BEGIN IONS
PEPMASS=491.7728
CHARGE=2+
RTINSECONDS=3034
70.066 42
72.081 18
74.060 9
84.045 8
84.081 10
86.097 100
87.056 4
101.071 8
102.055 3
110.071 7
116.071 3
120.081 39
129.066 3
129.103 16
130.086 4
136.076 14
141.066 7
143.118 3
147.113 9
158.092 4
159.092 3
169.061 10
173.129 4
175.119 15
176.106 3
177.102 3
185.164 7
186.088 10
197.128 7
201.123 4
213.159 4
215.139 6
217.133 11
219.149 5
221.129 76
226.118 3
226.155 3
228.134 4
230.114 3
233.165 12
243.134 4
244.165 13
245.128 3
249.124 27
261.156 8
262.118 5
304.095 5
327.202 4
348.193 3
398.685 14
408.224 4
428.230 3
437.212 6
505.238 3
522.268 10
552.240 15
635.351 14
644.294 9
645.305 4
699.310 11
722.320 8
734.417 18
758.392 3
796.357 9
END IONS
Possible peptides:
1) TFVLNFNK (almost certain)
Mods: none
Elemental formula: C47H71N11O12
Precursor mass error: +2.7 ppm
Share of listed intensity explained: 56%
Bonds covered: 6 of 7
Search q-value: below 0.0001
Interpreted peaks: {"147.113": "y1", "261.156": "y2", "408.224": "y3", "522.268": "y4", "635.351": "y5", "734.417": "y6", "249.124": "b2", "348.193": "b3", "129.103": "y1-H2O", "130.086": "y1-NH3", "505.238": "y4-NH3", "74.060": "a1", "221.129": "a2", "185.164": "VL-CO internal", "213.159": "VL internal", "228.134": "LN internal", "262.118": "NF internal", "327.202": "VLN internal", "72.081": "imm. V", "84.081": "imm. K-NH3", "86.097": "imm. L/I", "87.056": "imm. N", "120.081": "imm. F"}

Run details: The material is from Maribacter sp. MAR_2009_72. Recorded for this sample: strain: MAR_2009_72 (DSM 29384); material: cells; medium: HaHa_100V with 0.3 g/L casamino acids; treatment: galactose; dose: 2 g/L; time: harvest at OD600 0.25. The peptides result from digestion with trypsin. Spectra from Q Exactive HF, fragmentation method HCD.